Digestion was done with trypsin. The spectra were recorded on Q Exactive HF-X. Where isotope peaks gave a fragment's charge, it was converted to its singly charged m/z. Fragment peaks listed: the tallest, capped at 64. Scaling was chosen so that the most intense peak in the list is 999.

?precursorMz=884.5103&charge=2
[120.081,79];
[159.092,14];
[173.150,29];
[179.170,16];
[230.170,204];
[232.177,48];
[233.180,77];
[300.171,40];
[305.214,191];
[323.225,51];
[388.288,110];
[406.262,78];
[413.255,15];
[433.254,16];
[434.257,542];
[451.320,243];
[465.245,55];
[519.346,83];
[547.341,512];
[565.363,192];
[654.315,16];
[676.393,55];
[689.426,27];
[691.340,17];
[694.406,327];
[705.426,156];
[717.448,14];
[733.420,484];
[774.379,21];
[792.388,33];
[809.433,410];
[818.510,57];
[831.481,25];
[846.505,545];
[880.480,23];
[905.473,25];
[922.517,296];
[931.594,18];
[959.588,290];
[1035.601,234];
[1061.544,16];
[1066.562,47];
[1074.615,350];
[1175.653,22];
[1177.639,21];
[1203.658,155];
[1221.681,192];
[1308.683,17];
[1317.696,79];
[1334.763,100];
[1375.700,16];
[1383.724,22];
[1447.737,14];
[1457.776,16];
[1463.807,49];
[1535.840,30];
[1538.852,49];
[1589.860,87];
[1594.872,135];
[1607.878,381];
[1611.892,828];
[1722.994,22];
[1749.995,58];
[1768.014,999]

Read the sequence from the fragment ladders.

The precursor has m/z 884.5103 and charge 2+, which gives a neutral mass of 1767.006 Da.

y-ion series, C-terminus onward, starting at 19.018 (water plus a proton):
y1 451.320: +432.302 = K(+304.21)
y2 565.363: +114.043 = N
y3 694.406: +129.043 = E
y4 809.433: +115.027 = D
y5 922.517: +113.084 = L/I
y6 1035.601: +113.084 = L/I
y7 1221.681: +186.080 = W
y8 1334.763: +113.082 = L/I
MH+ - last y ion: 433.25 = E with the terminal +304.21

b series, read from the N-terminus, beginning at a proton (1.007):
b1 434.257: +433.250 = E with the terminal +304.21
b2 547.341: +113.084 = L/I
b3 733.420: +186.079 = W
b4 846.505: +113.085 = L/I
b5 959.588: +113.083 = L/I
b6 1074.615: +115.027 = D
b7 1203.658: +129.043 = E
b8 1317.696: +114.038 = N
Delta (MH+ - H2O - last b): 432.31 = K(+304.21)

The match is [TMTpro]-ELWLIDENK[TMTpro] (calculated mass 1767.006 Da). Note that the steps do not separate L from I.

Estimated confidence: high, 99%
Annotation: y1+ = 451.320, y2+ = 565.363, y3+ = 694.406, y4+ = 809.433, y5+ = 922.517, y6+ = 1035.601, y7+ = 1221.681, y8+ = 1334.763, b1+ = 434.257, b2+ = 547.341, b3+ = 733.420, b4+ = 846.505, b5+ = 959.588, b6+ = 1074.615, b7+ = 1203.658, b8+ = 1317.696, y3-H2O+ = 676.393, a1+ = 406.262, a2+ = 519.346, a3+ = 705.426, a4+ = 818.510, a5+ = 931.594, precursor+ = 1768.014, int. LW = 300.171, int. LWL = 413.255, W immonium = 159.092, cleaved tag = 305.214